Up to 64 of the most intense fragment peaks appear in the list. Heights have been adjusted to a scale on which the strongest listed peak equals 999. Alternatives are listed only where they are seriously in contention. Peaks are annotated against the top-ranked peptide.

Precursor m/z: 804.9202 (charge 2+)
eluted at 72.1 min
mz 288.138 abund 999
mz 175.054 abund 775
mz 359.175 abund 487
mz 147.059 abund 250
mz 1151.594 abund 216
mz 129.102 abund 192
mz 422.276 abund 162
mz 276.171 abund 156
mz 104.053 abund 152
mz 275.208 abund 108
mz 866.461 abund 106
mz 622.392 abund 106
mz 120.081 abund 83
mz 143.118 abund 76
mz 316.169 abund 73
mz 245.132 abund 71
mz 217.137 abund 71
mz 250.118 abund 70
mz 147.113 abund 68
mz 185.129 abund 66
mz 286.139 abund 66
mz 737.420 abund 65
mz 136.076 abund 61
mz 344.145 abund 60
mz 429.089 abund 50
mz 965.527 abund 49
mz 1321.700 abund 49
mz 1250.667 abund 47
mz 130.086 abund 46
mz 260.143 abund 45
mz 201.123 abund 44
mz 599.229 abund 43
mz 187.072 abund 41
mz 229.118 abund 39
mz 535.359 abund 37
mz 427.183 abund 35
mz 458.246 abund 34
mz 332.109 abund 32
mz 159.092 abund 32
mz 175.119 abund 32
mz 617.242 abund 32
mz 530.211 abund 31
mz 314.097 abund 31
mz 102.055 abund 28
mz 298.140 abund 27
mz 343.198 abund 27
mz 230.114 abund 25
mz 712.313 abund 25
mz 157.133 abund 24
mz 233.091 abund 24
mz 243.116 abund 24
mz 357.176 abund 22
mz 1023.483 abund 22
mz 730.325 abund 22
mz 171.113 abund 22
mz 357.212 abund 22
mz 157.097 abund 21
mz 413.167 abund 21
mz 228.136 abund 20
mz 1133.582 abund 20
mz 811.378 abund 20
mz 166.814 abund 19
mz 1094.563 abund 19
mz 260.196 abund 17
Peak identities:
147.113 → y1
275.208 → y2
422.276 → y3
535.359 → y4
622.392 → y5
737.420 → y6
866.461 → y7
965.527 → y8
1094.563 → y9
1151.594 → y10
1250.667 → y11
1321.700 → y12
175.054 → b1
288.138 → b2
359.175 → b3
458.246 → b4
129.102 → y1-H2O
130.086 → y1-NH3
1133.582 → y10-H2O
147.059 → a1
260.143 → a2
143.118 → internal AV-CO
157.097 → internal VG
157.133 → internal LA-CO
171.113 → internal AV
185.129 → internal LA
187.072 → internal GE
201.123 → internal SI
228.136 → internal AVG
229.118 → internal EV
276.171 → internal FK
286.139 → internal VGE
314.097 → internal EDS-H2O
332.109 → internal EDS
344.145 → internal VED
357.176 → internal AVGE
102.055 → Imm-E
104.053 → Imm-M
120.081 → Imm-F
Candidate: (+43.01)-MLAVGEVEDSIFKK, very high
Formula: C71H117N17O23S
Calculated monoisotopic mass: 1607.8229 Da
Precursor mass error: +1.8 ppm
Backbone bonds with an ion: 13 of 13
Taxon: Homo sapiens
Measured neutral mass: 1607.826 Da
Residues the ladder does not order: none

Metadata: The sample was taken from Homo sapiens. The sample: clinical group: histologically normal; time: adult; material: CD4+ T cells; extract: basic reversed-phase peptide fractionation; method: basic reversed-phase fractionation, LTQ Orbitrap Velos; fraction: 23. Fragmentation = HCD.